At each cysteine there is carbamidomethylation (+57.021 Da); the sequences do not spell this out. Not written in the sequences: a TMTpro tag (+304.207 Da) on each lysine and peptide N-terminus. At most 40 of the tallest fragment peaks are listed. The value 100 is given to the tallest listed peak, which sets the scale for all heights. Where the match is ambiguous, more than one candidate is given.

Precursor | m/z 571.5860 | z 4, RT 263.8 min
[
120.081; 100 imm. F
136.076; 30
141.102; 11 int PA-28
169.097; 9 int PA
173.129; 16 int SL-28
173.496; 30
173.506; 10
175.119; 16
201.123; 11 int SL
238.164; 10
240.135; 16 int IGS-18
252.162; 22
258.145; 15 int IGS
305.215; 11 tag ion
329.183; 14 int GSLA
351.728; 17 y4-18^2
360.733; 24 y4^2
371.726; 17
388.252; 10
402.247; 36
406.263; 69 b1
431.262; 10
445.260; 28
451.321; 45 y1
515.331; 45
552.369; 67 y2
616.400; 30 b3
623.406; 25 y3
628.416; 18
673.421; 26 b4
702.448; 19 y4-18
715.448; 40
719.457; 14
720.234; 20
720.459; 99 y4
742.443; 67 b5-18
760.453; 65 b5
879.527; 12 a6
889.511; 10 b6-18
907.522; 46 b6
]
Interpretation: TPIGSFLGSLASQPATK
Probability: 99%
Modifications: only the fixed ones; Molecular formula: C91[13C]14H173N21[15N]4O30; Bond coverage: 9 of 16; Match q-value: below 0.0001; Protein match: Acetyl-CoA acetyltransferase, mitochondrial (Acat1, Q8QZT1); Location: 47-63; Species: Mus musculus; Measured neutral mass: 2282.315 Da; Stretches of unproven order: P2-I3, L7-Q13

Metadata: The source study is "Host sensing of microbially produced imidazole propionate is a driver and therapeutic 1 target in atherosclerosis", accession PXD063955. Sample from Mus musculus. Digestion: trypsin. Spectra were recorded on Orbitrap Fusion using HCD fragmentation.